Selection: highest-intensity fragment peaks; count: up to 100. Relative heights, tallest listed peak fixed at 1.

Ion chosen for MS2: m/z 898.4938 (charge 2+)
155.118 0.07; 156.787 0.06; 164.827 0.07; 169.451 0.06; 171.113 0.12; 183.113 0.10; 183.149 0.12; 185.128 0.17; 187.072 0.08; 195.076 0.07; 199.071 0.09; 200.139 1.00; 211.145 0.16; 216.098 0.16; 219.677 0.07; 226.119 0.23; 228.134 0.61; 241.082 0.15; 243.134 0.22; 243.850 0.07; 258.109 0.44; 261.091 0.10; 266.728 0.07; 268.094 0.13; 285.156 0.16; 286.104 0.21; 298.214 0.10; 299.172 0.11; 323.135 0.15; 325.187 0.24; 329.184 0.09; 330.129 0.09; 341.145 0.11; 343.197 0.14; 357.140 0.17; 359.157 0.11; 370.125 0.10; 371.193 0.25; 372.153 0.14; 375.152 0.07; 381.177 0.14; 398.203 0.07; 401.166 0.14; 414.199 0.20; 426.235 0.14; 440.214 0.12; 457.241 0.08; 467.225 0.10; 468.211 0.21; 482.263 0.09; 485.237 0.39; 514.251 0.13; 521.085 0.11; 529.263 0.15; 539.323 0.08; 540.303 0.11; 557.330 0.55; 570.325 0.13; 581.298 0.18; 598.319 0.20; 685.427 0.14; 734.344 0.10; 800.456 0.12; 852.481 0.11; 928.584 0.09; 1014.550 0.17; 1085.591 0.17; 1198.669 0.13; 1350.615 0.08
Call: NIGEAIIAVDDKPINTL
ID confidence: near certain
Modified residues: none
Formula: C79H134N20O27
Mass error: +0.2 ppm
Bonds covered: 10 of 16
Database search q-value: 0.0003
Species: Caenorhabditis elegans
Neutral mass: 1794.973 Da
Order taken from the database: N1-I2, V9-D10, P13-L17
Interpreted peaks:
m/z 557.330: y5
m/z 685.427: y6
m/z 800.456: y7
m/z 1014.550: y9
m/z 1085.591: y10
m/z 1198.669: y11
m/z 228.134: b2
m/z 285.156: b3
m/z 414.199: b4
m/z 485.237: b5
m/z 598.319: b6
m/z 329.184: y3-18
m/z 539.323: y5-18
m/z 540.303: y5-17
m/z 467.225: b5-18
m/z 468.211: b5-17
m/z 581.298: b6-17
m/z 200.139: a2
m/z 457.241: a5
m/z 570.325: a6
m/z 171.113: int(IG)
m/z 183.149: int(PI-28)
m/z 185.128: int(AI)
m/z 187.072: int(GE)
m/z 211.145: int(PI)
m/z 216.098: int(NT)
m/z 258.109: int(GEA)
m/z 298.214: int(AII)
m/z 325.187: int(PIN)
m/z 330.129: int(VDD)
m/z 359.157: int(DDK)
m/z 371.193: int(IGEA)
m/z 401.166: int(AVDD)
m/z 426.235: int(PINT)

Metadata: The sample was prepared from Caenorhabditis elegans. The proteins had been digested by chymotrypsin.